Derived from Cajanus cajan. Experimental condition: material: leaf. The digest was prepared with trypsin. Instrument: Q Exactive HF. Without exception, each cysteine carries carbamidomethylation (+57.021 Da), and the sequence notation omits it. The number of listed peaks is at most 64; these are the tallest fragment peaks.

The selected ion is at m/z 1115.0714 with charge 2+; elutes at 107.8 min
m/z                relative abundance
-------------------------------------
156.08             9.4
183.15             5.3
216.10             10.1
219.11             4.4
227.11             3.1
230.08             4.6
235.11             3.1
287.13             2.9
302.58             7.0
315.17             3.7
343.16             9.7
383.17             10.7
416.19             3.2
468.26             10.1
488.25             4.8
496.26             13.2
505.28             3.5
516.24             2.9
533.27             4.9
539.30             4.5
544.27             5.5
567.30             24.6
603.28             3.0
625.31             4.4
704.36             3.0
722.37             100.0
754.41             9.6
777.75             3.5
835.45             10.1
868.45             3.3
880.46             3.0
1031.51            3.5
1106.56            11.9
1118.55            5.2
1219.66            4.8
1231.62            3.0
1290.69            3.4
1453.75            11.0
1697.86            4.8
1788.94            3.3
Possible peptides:
#1 FATNVSGVYAIGDVIPGPMLAH, secure
Modified residues: none; Formula: C102H157N25O29S; Error: -0.8 ppm; Matched intensity: 73%; Backbone bonds with an ion: 11 of 21; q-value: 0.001; Taxon: Cajanus cajan; Measured neutral mass: 2228.128 Da; Cleavage: one end was not made by the enzyme; Order not fixed by the main ion series: F1-A2, T3-V5, S6-V8, G12-V14, G17-L20
Assigned peaks: 156.08 y_1+, 216.10 int TN, 219.11 b_2+, 227.11 y_2+, 235.11 int YA, 287.13 int ATN, 315.17 int TNV, 383.17 int PGPM, 416.19 b_4-H2O+, 496.26 int PGPML, 505.28 a_5+, 516.24 b_5-NH3+, 533.27 b_5+, 567.30 int PGPMLA, 603.28 b_6-NH3+, 625.31 y_6+, 722.37 y_7+, 835.45 y_8+, 1106.56 y_11+, 1219.66 y_12+, 1290.69 y_13+, 1453.75 y_14+